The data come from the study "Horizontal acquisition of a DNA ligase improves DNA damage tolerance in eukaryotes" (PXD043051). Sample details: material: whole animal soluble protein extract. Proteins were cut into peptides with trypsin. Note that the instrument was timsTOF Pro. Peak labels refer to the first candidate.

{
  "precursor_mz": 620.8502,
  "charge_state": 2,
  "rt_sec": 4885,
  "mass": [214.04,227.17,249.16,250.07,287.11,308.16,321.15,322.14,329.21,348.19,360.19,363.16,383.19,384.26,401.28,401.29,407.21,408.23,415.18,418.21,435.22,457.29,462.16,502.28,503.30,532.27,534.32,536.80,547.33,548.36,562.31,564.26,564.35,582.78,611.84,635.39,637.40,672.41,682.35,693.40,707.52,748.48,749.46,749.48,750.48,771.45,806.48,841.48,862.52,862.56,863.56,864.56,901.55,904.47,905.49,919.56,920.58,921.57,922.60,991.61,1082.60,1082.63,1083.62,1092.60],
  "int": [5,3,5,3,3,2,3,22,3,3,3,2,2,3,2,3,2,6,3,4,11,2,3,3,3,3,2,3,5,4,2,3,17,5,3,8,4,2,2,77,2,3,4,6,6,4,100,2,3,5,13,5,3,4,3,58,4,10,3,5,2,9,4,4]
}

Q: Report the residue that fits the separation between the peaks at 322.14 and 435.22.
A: The distance between the peaks is 113.08, which fits the residue mass of leucine or isoleucine (L/I), 113.08.

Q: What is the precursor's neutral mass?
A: The calculation (m/z − 1.00728) × 2 returns 1239.686 Da.

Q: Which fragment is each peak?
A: 401.29 y3 +LLR, 564.35 y4 +Y, 693.40 y5 +E, 806.48 y6 +I, 919.56 y7 +I, 1082.63 y8 +Y, 322.14 b3 +SAY, 435.22 b4 +I, 384.26 y3-NH3, 547.33 y4-NH3, 901.55 y7-H2O, 611.84 p-H2O^2+, 348.19 int. AYI

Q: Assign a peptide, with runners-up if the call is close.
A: SAYIIEYLLR (very high, 99%)

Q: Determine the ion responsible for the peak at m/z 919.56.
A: The identity of the m/z 919.56 peak is y7: the last 7 residues (IIEYLLR), charge 1+.

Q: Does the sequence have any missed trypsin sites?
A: No, none.

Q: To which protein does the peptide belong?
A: Dynein axonemal heavy chain 7 (EDS130_LOCUS5955, A0A813U8H9, Adineta ricciae), residues 1990 to 1999 (shared; other genes: 11).